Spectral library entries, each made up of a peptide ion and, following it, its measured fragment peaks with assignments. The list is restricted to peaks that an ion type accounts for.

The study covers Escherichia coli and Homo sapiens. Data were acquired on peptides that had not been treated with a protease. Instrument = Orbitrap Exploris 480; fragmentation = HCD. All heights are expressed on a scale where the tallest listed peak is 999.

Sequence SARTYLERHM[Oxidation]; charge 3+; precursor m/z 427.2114
110.07 ... 537 [H immonium];
131.08 ... 194 [a2];
136.08 ... 333 [Y immonium];
166.05 ... 322 [y1];
315.17 ... 153 [b3];
395.22 ... 142 [y3-64];
405.88 ... 999 [precursor-64^3+];
416.22 ... 225 [b4];
421.21 ... 160 [precursor-18^3+];
459.21 ... 139 [y3];
489.26 ... 458 [b8^2+];
524.26 ... 385 [y4-64];
551.29 ... 181 [a5];
557.79 ... 381 [b9^2+];
570.24 ... 127 [y4-18];
579.29 ... 744 [b5];
588.26 ... 473 [y4];
637.34 ... 164 [y5-64];
692.37 ... 172 [b6];
701.34 ... 190 [y5];
821.42 ... 147 [b7]
Confidence in the match: near certain

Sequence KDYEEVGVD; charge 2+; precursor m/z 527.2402
116.03 ... 73 [y1-18];
129.10 ... 475 [int VG-28];
134.04 ... 459 [y1];
136.08 ... 85 [Y immonium];
157.10 ... 247 [int VG];
233.11 ... 129 [y2];
244.13 ... 77 [b2];
290.14 ... 35 [y3];
293.11 ... 38 [int YE];
407.19 ... 46 [b3];
422.16 ... 55 [int YEE];
518.22 ... 41 [b4-18];
536.23 ... 78 [b4];
637.28 ... 39 [a5];
647.27 ... 110 [b5-18];
665.28 ... 446 [b5];
736.35 ... 73 [a6];
746.33 ... 56 [b6-18];
764.35 ... 151 [b6];
793.37 ... 114 [a7];
803.36 ... 218 [b7-18];
821.37 ... 999 [b7];
892.44 ... 47 [a8];
920.43 ... 115 [b8]
Confidence in the match: near certain

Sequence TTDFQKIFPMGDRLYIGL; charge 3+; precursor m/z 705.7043
120.08 ... 678 [F immonium];
132.10 ... 425 [y1];
136.08 ... 269 [Y immonium];
171.11 ... 108 [y2-18];
175.11 ... 417 [a2];
185.09 ... 123 [b2-18];
189.12 ... 499 [y2];
203.10 ... 267 [b2];
300.12 ... 119 [b3-18];
318.13 ... 170 [b3];
567.80 ... 113 [y10^2+];
593.26 ... 142 [b5];
721.35 ... 134 [b6];
816.43 ... 132 [b7-18];
834.43 ... 477 [b7];
906.50 ... 512 [y8];
981.50 ... 262 [b8];
1037.54 ... 332 [y9];
1134.60 ... 999 [y10];
1281.67 ... 359 [y11];
1394.75 ... 131 [y12]
Confidence in the match: near certain

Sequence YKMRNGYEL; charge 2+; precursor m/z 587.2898
132.10 ... 204 [y1];
136.08 ... 677 [Y immonium];
243.13 ... 349 [y2-18];
275.14 ... 56 [b2-17];
292.17 ... 99 [b2];
457.22 ... 115 [b7^2+];
505.76 ... 173 [y8^2+];
513.23 ... 52 [b8-17^2+];
521.74 ... 225 [b8^2+];
578.28 ... 50 [precursor-18^2+];
579.31 ... 59 [b4];
750.37 ... 158 [b6];
864.40 ... 74 [y7-18];
882.41 ... 999 [y7];
885.44 ... 249 [a7];
913.43 ... 388 [b7];
1010.51 ... 152 [y8];
1014.48 ... 81 [a8];
1042.48 ... 272 [b8]
Confidence in the match: near certain